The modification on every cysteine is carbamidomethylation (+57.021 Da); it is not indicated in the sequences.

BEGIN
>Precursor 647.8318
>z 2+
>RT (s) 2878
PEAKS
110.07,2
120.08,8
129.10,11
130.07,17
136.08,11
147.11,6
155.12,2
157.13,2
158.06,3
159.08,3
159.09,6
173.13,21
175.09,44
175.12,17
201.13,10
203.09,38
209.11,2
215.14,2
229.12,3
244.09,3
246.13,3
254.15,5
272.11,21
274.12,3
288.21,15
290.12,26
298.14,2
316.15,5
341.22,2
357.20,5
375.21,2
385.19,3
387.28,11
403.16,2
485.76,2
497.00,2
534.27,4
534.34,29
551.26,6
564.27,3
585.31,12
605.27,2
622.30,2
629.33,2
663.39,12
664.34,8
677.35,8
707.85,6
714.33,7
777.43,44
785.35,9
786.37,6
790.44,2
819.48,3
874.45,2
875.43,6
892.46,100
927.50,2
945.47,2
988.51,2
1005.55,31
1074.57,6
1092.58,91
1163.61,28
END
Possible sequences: {"MASLDNEFVLR": 0.99}
PTMs: none
Elemental formula: C56H91N15O18S
Monoisotopic mass: 1293.6387 Da
Matched intensity: 77%
Bonds covered: 10 of 10
Protein match: Receptor-interacting serine/threonine-protein kinase 3 (RIPK3, Q9Y572)
Position in protein: 64-74
Neutral mass: 1293.649 Da
Residues the ladder does not order: none
Matched peaks:
892.46  y7
1092.58  y9
777.43  y6
175.09  a2
203.09  b2
1005.55  y8
534.34  y4
1163.61  y10
290.12  b3
173.13  int. SL-CO
272.11  b3-H2O
175.12  y1
288.21  y2
663.39  y5
387.28  y3
201.13  int. SL
120.08  immonium F
875.43  y7-NH3
1074.57  y9-H2O
316.15  int. SLD
385.19  b4-H2O
244.09  int. NE
229.12  int. LD
159.08  int. AS
298.14  int. SLD-H2O
874.45  y7-H2O
988.51  y8-NH3

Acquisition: The sample was taken from Homo sapiens. These are HCD spectra.